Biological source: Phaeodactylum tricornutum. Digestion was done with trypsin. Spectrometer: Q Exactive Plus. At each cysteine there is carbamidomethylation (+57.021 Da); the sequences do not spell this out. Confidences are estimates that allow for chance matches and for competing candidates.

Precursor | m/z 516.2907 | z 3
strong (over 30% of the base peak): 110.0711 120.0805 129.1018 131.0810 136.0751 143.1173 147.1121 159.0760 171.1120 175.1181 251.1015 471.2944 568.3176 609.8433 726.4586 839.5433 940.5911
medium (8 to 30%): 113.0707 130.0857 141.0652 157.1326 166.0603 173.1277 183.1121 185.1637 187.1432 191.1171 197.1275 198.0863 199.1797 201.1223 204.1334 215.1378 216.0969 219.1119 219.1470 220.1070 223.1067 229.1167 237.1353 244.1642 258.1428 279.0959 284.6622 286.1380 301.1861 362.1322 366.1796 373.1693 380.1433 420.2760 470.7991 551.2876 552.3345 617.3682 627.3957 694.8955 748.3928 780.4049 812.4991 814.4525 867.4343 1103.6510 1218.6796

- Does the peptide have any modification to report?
  No, none.

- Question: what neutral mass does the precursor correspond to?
  The value is 1545.850 Da, the product of (m/z − 1.00728) and 3.

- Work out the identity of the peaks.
  y1 at 147.1121, y5 at 471.2944, y6 at 627.3957, y7 at 726.4586, y8 at 839.5433, y8²⁺ at 420.2760, y9 at 940.5911, y9²⁺ at 470.7991, y10 at 1103.6510, y10²⁺ at 552.3345, y11 at 1218.6796, y11²⁺ at 609.8433, y13²⁺ at 694.8955, b2 at 159.0760, b3 at 216.0969, y1-H2O at 129.1018, y1-NH3 at 130.0857, b2-H2O at 141.0652, b3-H2O at 198.0863, a2 at 131.0810, internal GL-CO at 143.1173, internal GL at 171.1120, internal TI-CO at 187.1432, internal TI-H2O at 197.1275, internal LD-CO at 201.1223, internal TI at 215.1378, internal LD at 229.1167, internal DY-CO at 251.1015, internal SGL at 258.1428, internal DY at 279.0959, internal GLD at 286.1380, internal DYT-H2O at 362.1322, internal SGLD at 373.1693, internal DYT at 380.1433, Y immonium at 136.0751

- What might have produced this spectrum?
  ASGLDYTIVRPGGLK
Est. probability: 0.99

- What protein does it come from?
  NAD(P)-binding domain-containing protein (PHATRDRAFT_10747, B7FUD8), residues 170 to 184.

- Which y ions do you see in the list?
  y1, y5, y6, y7, y8, y9, y10, y11 and y13.

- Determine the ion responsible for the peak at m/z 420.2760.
  Identity of m/z 420.2760: y8²⁺ - the last 8 residues (IVRPGGLK), charge 2+.

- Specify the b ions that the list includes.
  b2 and b3.